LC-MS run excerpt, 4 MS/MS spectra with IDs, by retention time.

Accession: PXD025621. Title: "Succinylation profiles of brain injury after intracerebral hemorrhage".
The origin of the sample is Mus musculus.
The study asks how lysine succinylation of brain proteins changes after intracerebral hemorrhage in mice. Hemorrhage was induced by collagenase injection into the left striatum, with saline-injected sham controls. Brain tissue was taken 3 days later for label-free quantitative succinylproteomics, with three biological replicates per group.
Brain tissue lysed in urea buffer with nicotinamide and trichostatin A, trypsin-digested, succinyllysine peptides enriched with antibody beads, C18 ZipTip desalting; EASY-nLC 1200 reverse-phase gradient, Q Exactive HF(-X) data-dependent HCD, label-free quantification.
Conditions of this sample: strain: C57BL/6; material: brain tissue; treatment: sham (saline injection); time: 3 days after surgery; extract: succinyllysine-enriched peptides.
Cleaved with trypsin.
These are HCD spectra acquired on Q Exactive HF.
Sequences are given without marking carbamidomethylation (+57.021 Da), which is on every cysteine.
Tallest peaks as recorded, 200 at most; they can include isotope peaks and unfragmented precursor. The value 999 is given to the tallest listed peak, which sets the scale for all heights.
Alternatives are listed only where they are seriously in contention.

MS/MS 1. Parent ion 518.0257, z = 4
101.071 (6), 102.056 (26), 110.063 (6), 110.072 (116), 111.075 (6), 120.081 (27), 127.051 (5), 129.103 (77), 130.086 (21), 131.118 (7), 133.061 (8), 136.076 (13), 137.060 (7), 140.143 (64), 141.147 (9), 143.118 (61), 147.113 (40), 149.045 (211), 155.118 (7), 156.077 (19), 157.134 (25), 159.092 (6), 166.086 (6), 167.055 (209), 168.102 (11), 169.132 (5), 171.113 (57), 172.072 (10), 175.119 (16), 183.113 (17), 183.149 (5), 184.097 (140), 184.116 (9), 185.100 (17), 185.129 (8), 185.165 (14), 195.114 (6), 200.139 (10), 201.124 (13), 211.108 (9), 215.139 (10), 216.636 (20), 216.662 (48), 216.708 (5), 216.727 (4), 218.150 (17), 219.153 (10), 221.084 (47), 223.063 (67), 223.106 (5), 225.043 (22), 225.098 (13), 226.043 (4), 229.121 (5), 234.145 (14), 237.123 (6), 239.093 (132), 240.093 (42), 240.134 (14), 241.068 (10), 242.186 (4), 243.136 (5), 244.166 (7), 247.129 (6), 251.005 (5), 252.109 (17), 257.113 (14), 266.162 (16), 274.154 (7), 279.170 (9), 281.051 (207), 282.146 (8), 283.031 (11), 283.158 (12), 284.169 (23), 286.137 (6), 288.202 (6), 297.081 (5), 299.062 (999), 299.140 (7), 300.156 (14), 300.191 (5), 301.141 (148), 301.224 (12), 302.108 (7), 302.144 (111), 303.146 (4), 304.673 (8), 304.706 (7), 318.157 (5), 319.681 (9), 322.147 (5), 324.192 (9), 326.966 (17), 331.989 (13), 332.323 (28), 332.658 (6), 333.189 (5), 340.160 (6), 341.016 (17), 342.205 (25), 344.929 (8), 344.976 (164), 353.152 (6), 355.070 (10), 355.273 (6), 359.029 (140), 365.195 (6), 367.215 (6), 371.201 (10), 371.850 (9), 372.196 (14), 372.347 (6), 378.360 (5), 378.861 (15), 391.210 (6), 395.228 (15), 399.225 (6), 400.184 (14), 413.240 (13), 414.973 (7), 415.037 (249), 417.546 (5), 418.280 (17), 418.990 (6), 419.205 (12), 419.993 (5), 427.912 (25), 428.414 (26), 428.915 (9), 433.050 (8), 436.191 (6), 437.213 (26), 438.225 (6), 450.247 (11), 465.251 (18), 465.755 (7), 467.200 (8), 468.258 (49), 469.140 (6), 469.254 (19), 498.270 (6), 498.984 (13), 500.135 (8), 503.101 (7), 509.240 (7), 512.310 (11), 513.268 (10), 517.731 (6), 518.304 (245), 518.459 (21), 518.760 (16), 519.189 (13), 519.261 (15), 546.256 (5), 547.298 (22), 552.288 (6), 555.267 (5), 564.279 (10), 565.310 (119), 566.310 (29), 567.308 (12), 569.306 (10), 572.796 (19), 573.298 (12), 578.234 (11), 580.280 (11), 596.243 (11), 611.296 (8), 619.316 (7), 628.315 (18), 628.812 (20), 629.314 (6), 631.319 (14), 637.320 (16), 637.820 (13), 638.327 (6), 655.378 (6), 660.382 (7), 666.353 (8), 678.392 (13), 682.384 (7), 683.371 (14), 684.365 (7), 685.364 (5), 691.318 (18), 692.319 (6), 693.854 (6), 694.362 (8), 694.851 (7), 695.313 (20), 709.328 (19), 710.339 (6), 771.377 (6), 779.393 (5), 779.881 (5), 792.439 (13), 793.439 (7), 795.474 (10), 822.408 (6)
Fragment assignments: 147.113 is y1 +K, 284.169 is y2 +H, 371.201 is y3 +S, 468.258 is y4 +P, 565.310 is y5 +P, 283.158 is y5²⁺, 678.392 is y6 +L, 792.439 is y7 +N, 465.251 is y8²⁺ +H, 572.796 is y10²⁺ +TN, 637.320 is y11²⁺ +E, 693.854 is y12²⁺ +I, 779.393 is y14²⁺ +GN, 171.113 is b2 +VA, 512.310 is b4 +LK[+100.0160], 683.371 is b6 +GN, 129.103 is y1-H2O, 130.086 is y1-NH3, 266.162 is y2-H2O, 450.247 is y4-H2O, 547.298 is y5-H2O, 274.154 is y5-H2O²⁺, 660.382 is y6-H2O, 513.268 is y9-H2O²⁺, 564.279 is y10-NH3²⁺, 628.315 is y11-H2O²⁺, 628.812 is y11-NH3²⁺, 666.353 is b6-NH3, 143.118 is a2, 655.378 is a6, 102.056 is E immonium, 110.072 is H immonium, 111.075 is H immonium isotope, 465.755 is y8²⁺ isotope, 566.310 is y5 isotope, 573.298 is y10²⁺ isotope, 629.314 is y11-NH3²⁺ isotope, 637.820 is y11²⁺ isotope, 638.327 is y11²⁺ 2nd isotope, 793.439 is y7 isotope
Proposed peptide: VALK[+100.0160]GNIETNHNLPPSHK, 99%

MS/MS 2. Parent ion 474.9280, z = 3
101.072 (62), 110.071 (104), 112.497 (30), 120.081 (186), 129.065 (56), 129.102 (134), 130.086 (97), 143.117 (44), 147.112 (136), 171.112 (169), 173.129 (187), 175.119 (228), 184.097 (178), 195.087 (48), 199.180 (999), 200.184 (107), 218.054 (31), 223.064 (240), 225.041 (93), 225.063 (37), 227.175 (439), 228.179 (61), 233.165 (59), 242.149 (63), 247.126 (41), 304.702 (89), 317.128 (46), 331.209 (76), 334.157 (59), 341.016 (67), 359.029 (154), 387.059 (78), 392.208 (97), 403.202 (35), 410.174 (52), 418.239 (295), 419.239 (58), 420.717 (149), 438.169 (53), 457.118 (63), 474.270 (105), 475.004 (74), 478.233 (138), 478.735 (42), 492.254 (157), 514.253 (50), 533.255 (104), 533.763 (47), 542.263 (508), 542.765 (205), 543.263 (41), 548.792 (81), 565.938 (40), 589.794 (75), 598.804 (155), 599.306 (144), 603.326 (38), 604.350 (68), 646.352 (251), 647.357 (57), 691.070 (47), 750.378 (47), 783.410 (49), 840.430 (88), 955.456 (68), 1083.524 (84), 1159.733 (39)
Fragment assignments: 175.119 is y1 +R, 331.209 is y3 +GV, 418.239 is y4 +S, 646.352 is y5 +K[+100.0160], 783.410 is y6 +H, 392.208 is y6²⁺, 840.430 is y7 +G, 420.717 is y7²⁺, 955.456 is y8 +D, 478.233 is y8²⁺, 1083.524 is y10 +GA, 542.263 is y10²⁺, 598.804 is y11²⁺ +I, 227.175 is b2 +LL, 533.255 is y10-H2O²⁺, 589.794 is y11-H2O²⁺, 199.180 is a2, 101.072 is internal-GA-CO, 129.065 is internal-GA, 143.117 is internal-IG-CO, 171.112 is internal-IG, 195.087 is internal-GH, 242.149 is internal-IGA, 110.071 is H immonium, 200.184 is a2 isotope, 228.179 is b2 isotope, 419.239 is y4 isotope, 478.735 is y8²⁺ isotope, 542.765 is y10²⁺ isotope, 543.263 is y10²⁺ 2nd isotope, 599.306 is y11²⁺ isotope, 647.357 is y5 isotope
Proposed peptide: LLIGADGHK[+100.0160]SGVR, 99%

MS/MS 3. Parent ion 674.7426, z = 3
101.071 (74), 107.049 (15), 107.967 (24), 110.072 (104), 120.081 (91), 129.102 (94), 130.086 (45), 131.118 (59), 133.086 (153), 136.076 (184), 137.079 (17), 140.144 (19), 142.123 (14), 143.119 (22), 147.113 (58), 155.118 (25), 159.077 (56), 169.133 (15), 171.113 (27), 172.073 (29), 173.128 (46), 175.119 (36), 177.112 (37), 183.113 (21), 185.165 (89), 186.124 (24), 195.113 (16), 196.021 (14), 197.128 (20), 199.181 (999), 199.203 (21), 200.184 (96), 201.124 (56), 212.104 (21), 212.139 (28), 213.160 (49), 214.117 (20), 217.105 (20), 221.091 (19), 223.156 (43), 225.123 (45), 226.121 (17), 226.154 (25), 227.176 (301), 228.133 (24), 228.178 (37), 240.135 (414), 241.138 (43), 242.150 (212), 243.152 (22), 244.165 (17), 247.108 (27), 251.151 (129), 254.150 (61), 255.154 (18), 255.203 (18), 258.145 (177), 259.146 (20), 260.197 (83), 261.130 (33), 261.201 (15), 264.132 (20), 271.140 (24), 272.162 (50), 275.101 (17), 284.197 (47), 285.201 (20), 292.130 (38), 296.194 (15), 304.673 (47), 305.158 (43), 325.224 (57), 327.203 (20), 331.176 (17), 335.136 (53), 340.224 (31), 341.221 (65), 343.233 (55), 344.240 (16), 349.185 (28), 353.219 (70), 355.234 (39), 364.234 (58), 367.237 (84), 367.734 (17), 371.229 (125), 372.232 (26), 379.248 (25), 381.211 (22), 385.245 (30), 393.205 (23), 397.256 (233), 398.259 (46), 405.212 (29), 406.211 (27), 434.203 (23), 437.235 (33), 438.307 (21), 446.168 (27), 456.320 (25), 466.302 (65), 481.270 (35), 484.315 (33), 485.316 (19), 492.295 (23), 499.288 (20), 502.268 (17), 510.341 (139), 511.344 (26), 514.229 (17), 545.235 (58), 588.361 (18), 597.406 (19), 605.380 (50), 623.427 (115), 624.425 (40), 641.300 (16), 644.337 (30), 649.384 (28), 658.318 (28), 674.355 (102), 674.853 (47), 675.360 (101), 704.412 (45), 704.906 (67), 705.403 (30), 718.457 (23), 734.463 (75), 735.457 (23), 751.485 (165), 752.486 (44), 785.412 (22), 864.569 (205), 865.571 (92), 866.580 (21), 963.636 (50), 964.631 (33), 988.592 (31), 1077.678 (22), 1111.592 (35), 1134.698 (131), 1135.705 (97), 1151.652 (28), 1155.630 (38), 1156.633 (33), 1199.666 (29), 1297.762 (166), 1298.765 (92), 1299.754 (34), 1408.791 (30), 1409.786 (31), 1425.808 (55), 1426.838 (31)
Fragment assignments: 147.113 is y1 +K, 260.197 is y2 +L, 397.256 is y3 +H, 510.341 is y4 +L, 623.427 is y5 +L, 751.485 is y6 +Q, 864.569 is y7 +I, 963.636 is y8 +V, 1077.678 is y9 +N, 1134.698 is y10 +G, 1297.762 is y11 +Y, 649.384 is y11²⁺, 227.176 is b2 +LL, 284.197 is b3 +G, 385.245 is b4 +T, 484.315 is b5 +V, 129.102 is y1-H2O, 130.086 is y1-NH3, 379.248 is y3-H2O, 734.463 is y6-NH3, 367.734 is y6-NH3²⁺, 1408.791 is y12-NH3, 704.906 is y12-NH3²⁺, 367.237 is b4-H2O, 466.302 is b5-H2O, 199.181 is a2, 456.320 is a5, 143.119 is internal-LG-CO, 159.077 is internal-GT, 171.113 is internal-LG, 172.073 is internal-GN, 173.128 is internal-TV-CO, 183.113 is internal-TV-H2O, 185.165 is internal-VI-CO, 186.124 is internal-NV-CO, 201.124 is internal-TV, 213.160 is internal-VI, 214.117 is internal-NV, 221.091 is internal-YG, 223.156 is internal-LH-CO, 240.135 is internal-GTV-H2O, 242.150 is internal-IQ, 251.151 is internal-LH, 254.150 is internal-LGT-H2O, 258.145 is internal-GTV, 264.132 is internal-QY-CO, 271.140 is internal-GNV, 272.162 is internal-LGT, 292.130 is internal-QY, 327.203 is internal-NVI, 335.136 is internal-YGN, 341.221 is internal-VIQ, 355.234 is internal-IQL, 364.234 is internal-LLH, 371.229 is internal-LGTV, 405.212 is internal-IQY, 434.203 is internal-YGNV, 492.295 is internal-QLLH, 101.071 is Q immonium, 110.072 is H immonium, 136.076 is Y immonium, 137.079 is Y immonium isotope, 200.184 is a2 isotope, 228.178 is b2 isotope, 241.138 is internal-GTV-H2O isotope, 243.152 is internal-IQ isotope, 255.154 is internal-LGT-H2O isotope, 259.146 is internal-GTV isotope, 261.201 is y2 isotope, 285.201 is b3 isotope, 372.232 is internal-LGTV isotope, 398.259 is y3 isotope, 485.316 is b5 isotope, 511.344 is y4 isotope, 624.425 is y5 isotope, 705.403 is y12-NH3²⁺ isotope, 752.486 is y6 isotope, 865.571 is y7 isotope, 866.580 is y7 2nd isotope, 964.631 is y8 isotope, 1135.705 is y10 isotope, 1298.765 is y11 isotope, 1409.786 is y12-NH3 isotope
Proposed peptide: LLGTVIQYGNVIQLLHLK, 99%

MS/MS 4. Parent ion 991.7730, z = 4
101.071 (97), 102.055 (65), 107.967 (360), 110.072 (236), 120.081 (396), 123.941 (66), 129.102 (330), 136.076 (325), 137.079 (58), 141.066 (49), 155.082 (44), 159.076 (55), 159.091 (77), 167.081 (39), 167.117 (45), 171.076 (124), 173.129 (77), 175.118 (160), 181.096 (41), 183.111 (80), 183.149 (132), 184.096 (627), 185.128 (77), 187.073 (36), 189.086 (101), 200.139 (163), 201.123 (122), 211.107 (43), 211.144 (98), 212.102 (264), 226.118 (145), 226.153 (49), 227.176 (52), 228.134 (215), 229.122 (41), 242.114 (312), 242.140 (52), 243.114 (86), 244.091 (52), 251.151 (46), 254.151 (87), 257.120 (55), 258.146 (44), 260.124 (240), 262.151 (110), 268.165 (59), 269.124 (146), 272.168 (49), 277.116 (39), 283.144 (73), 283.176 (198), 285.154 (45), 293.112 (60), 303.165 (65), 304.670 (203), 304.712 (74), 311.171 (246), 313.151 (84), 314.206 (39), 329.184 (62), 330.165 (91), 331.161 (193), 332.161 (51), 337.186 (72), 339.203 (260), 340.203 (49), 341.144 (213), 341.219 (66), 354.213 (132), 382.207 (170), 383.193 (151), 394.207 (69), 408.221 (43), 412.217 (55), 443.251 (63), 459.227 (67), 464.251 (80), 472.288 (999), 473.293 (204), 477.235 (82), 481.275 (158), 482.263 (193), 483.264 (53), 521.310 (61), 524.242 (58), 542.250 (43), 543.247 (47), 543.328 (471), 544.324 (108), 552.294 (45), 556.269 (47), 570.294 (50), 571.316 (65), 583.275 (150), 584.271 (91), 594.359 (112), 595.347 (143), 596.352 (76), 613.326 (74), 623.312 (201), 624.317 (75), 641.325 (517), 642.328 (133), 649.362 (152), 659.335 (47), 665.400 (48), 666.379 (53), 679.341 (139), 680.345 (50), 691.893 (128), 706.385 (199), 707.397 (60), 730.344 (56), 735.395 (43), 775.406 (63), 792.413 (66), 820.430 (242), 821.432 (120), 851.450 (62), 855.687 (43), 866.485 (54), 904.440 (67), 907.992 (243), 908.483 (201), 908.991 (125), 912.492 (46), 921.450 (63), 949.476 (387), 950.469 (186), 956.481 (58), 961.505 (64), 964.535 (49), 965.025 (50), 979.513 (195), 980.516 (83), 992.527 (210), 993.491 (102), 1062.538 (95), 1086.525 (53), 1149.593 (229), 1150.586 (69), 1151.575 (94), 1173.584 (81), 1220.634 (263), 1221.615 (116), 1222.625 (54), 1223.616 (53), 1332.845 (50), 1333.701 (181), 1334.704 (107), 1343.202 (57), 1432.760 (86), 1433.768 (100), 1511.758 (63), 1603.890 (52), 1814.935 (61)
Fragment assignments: 175.118 is y1 +R, 262.151 is y2 +S, 472.288 is y4 +PL, 543.328 is y5 +A, 272.168 is y5²⁺, 706.385 is y6 +Y, 820.430 is y7 +N, 949.476 is y8 +E, 1062.538 is y9 +L, 1149.593 is y10 +S, 1220.634 is y11 +A, 1333.701 is y12 +I, 189.086 is b2 +TS, 260.124 is b3 +A, 331.161 is b4 +A, 542.250 is b7 +PGG, 641.325 is b8 +V, 851.450 is b10 +PL, 979.513 is b11 +Q, 1432.760 is b15, 228.134 is y4-NH3²⁺, 171.076 is b2-H2O, 242.114 is b3-H2O, 313.151 is b4-H2O, 524.242 is b7-H2O, 623.312 is b8-H2O, 961.505 is b11-H2O, 303.165 is a4, 613.326 is a8, 141.066 is internal-SA-H2O, 155.082 is internal-PG, 159.076 is internal-SA, 173.129 is internal-SL-CO, 183.111 is internal-SL-H2O, 183.149 is internal-PL-CO, 185.128 is internal-IA, 201.123 is internal-SL, 211.144 is internal-PL, 212.102 is internal-PN, 226.118 is internal-QP, 244.091 is internal-QD, 254.151 is internal-GVP, 269.124 is internal-PNG, 277.116 is internal-EF, 285.154 is internal-NGL, 311.171 is internal-PGGV, 330.165 is internal-TK[+100.0160], 332.161 is internal-YAP, 339.203 is internal-PLQ, 341.144 is internal-PQD, 382.207 is internal-LPNG, 408.221 is internal-PGGVP, 443.251 is internal-TK[+100.0160]L, 459.227 is internal-FTK[+100.0160]-H2O, 477.235 is internal-FTK[+100.0160], 481.275 is internal-PNGLV, 521.310 is internal-PGGVPL, 583.275 is internal-PQDLE, 594.359 is internal-PNGLVI, 679.341 is internal-PLQPQD, 730.344 is internal-PQDLEF, 101.071 is Q immonium, 102.055 is E immonium, 120.081 is F immonium, 136.076 is Y immonium, 137.079 is Y immonium isotope, 340.203 is internal-PLQ isotope, 473.293 is y4 isotope, 624.317 is b8-H2O isotope, 642.328 is b8 isotope, 680.345 is internal-PLQPQD isotope, 821.432 is y7 isotope, 980.516 is b11 isotope, 1150.586 is y10 isotope, 1334.704 is y12 isotope, 1433.768 is b15 isotope
Proposed peptide: TSAAPGGVPLQPQDLEFTK[+100.0160]LPNGLVIASLENYAPLSR, 99%